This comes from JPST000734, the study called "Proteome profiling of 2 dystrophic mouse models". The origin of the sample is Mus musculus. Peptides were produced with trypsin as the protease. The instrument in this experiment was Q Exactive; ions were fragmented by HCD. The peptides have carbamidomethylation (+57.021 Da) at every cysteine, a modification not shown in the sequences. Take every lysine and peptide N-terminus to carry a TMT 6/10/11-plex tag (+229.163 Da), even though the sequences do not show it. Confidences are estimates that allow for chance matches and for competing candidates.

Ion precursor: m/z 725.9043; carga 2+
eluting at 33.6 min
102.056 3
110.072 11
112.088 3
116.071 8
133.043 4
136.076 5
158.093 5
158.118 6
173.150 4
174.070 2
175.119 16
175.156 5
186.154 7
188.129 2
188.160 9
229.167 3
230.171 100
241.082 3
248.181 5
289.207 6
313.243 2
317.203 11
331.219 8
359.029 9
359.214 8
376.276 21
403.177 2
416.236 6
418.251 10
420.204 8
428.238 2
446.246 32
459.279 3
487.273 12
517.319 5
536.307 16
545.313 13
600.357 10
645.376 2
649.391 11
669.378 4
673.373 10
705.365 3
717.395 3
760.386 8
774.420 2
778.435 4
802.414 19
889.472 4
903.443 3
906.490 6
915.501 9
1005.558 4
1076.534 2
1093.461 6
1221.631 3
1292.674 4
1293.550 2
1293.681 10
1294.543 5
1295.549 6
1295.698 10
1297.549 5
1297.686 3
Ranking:
1) SEVQELCK (prob. 0.99)
Calculated monoisotopic mass: 1449.7903 Da
Precursor mass error: +2.6 ppm
Matched intensity: 56%
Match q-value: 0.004
From protein: Troponin I, fast skeletal muscle (Tnni2, P13412)
Species: Mus musculus
Precursor neutral mass: 1449.794 Da
Termini: one end was not made by the enzyme
Fragment annotation: 102.056 imm E, 133.043 imm C(cam), 230.171 intact tag, 289.207 a1+, 317.203 b1+, 376.276 y1+, 418.251 a2+, 428.238 b2-H2O+, 446.246 b2+, 517.319 a3+, 536.307 y2+, 545.313 b3+, 645.376 a4+, 649.391 y3+, 673.373 b4+, 717.395 precursor-NH3++, 774.420 a5+, 778.435 y4+, 802.414 b5+, 889.472 y5-NH3+, 906.490 y5+, 915.501 b6+, 1005.558 y6+